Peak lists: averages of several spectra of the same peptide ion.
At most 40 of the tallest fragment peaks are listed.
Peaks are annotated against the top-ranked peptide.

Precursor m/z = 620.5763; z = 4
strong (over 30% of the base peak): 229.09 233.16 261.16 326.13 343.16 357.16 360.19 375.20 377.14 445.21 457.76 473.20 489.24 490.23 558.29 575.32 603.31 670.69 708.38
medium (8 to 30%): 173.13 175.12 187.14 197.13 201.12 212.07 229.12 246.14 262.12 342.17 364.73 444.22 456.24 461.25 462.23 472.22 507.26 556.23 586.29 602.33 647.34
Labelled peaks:
175.12 → y1 +R
364.73 → y6(2+)
457.76 → y8(2+) +AD
670.69 → y18(3+)
708.38 → y19(3+) +L
357.16 → b3 +C[Carbamidomethyl]PV
Peptide: C[Carbamidomethyl]PVLAQANTLRPEDADRLGINR
P(correct): 60%
Alternatives: none

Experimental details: The sample is from Escherichia coli. The technique used to fragment the peptides was HCD.